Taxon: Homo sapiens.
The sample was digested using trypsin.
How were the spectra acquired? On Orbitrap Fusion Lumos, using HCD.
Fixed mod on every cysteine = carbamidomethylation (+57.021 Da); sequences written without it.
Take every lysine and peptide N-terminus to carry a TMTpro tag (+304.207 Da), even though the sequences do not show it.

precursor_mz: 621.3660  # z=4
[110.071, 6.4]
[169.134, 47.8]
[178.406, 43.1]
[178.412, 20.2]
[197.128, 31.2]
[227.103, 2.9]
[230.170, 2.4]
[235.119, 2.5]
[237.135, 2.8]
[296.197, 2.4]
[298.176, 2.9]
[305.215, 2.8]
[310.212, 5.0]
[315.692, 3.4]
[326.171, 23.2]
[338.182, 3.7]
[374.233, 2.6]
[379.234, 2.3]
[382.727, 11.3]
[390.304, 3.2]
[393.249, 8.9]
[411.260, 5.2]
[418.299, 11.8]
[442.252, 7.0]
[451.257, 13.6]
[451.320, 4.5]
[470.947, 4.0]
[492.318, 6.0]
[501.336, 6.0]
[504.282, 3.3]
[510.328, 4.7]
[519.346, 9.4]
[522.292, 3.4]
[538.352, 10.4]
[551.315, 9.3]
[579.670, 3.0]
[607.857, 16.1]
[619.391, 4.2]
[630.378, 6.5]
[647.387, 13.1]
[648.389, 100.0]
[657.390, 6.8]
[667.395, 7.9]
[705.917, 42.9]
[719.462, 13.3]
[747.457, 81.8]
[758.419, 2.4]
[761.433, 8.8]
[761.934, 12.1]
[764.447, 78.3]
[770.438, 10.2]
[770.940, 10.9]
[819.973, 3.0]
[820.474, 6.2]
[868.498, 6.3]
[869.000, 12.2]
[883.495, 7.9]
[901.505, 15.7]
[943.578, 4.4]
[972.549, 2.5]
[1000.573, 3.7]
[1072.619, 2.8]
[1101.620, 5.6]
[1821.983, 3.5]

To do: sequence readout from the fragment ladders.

The 4+ precursor ion, m/z 621.3660, has neutral mass 2481.435 Da.

Reading from the C-terminal end, the y series starts at water plus a proton (19.018):
y1 451.320: +432.302 = K(+304.21)
y2 538.352: +87.032 = S
y3 667.395: +129.043 = E
y4 764.447: +97.052 = P
y5 901.505: +137.058 = H
y6 1000.573: +99.068 = V
y7 1101.620: +101.047 = T
Difference between MH+ and the last y ion: 1380.82 = a gap (residues unknown)

The b series is read from the N-terminus and starts from a proton (1.007):
b1 418.299: +417.292 = L/I with the terminal +304.21
b2 519.346: +101.047 = T
b3 648.389: +129.043 = E
b4 747.457: +99.068 = V
b6 943.578: +196.121 = a gap, perhaps P + V
b7 1072.619: +129.041 = E

From b 1072.619, y 1101.620 and the neutral mass: 309.21 = a gap (residues unknown)

These singly charged ions give only part of the sequence: LTEV[196.121]E[309.21]TVHPESK. Mass does not tell L from I, so L stands for either.

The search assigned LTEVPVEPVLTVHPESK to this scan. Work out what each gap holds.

196.121 Da is PV, whose residues add up to 196.121.
309.21 Da is PVL, whose residues add up to 309.205.
The whole peptide comes to 2481.434 Da, against 2481.435 measured.

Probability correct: 99%
Ions assigned: {"b(3)": 648.39, "b(4)": 747.46, "y(4)": 764.45, "internal VP-CO": 169.13, "y(10) 2+": 705.92, "internal VP": 197.13, "internal EVP": 326.17, "y(8) 2+": 607.86, "y(5)": 901.51, "y(5) 2+": 451.26, "a(4)": 719.46, "internal PVLTVH": 647.39, "y(13) 2+ isotope": 869.00, "y(11)-H2O 2+ isotope": 761.93, "b(1)": 418.30, "y(4) 2+": 382.73, "y(11) 2+ isotope": 770.94, "y(2)": 538.35, "y(11) 2+": 770.44, "b(2)": 519.35, "y(7) 2+": 551.32, "y(11)-H2O 2+": 761.43, "y(3)": 667.40, "y(5)-H2O": 883.50, "y(5)-H2O 2+": 442.25, "y(9) 2+": 657.39, "b(3)-H2O": 630.38, "H immonium": 110.07, "y(13) 2+": 868.50, "b(2)-H2O": 501.34, "y(7)": 1101.62, "internal PVLT": 411.26, "internal PVL": 310.21, "internal PVLTV": 510.33, "y(1)": 451.32, "b(6)": 943.58, "y(10) 3+": 470.95, "y(6)": 1000.57, "internal TVH": 338.18, "internal PVEPV": 522.29, "a(1)": 390.30, "y(12) 2+": 819.97, "internal EP": 227.10, "intact tag": 305.22, "internal VH": 237.14, "b(7)": 1072.62, "internal HP": 235.12, "internal VPV": 296.20}